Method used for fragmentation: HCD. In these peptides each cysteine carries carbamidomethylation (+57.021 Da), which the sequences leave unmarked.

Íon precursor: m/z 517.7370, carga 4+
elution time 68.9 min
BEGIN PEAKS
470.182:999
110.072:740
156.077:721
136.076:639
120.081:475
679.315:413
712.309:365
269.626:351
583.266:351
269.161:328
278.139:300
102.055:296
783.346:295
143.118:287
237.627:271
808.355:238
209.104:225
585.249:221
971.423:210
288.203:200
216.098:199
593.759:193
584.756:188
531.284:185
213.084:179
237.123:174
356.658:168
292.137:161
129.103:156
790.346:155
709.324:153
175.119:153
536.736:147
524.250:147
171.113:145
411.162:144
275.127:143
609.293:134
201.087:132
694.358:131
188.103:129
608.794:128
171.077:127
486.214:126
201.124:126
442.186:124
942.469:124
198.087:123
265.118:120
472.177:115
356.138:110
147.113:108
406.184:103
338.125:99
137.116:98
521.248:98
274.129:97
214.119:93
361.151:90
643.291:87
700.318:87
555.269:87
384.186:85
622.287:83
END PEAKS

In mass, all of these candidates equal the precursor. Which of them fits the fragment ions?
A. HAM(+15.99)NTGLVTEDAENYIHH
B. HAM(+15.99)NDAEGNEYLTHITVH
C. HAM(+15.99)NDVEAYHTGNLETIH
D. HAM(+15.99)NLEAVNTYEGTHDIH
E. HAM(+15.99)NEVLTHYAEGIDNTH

Option D.

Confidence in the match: 0.99
Peak assignments: 102.055: Imm-E, 110.072: Imm-H, 136.076: Imm-Y, 143.118: int. AV-CO, 156.077: y1, 171.113: int. AV, 188.103: int. NT-CO, 198.087: int. NT-H2O, 201.087: int. EA, 209.104: b2, 214.119: int. VN, 216.098: int. NT, 237.123: int. TY-CO, 265.118: int. TY, 269.161: y2, 292.137: b5++, 338.125: b3-H2O, 356.138: b3, 356.658: b6++, 384.186: y3, 406.184: b4-CH4SO, 411.162: int. GTHD, 442.186: a4, 470.182: b4, 486.214: y8++, 521.248: y4, 536.736: y9++, 555.269: a5, 583.266: b5, 584.756: y10-H2O++, 585.249: y10-NH3++, 593.759: y10++, 622.287: y5, 643.291: y11++, 679.315: y6, 712.309: b6, 783.346: b7, 790.346: y7-H2O, 808.355: y7, 971.423: y8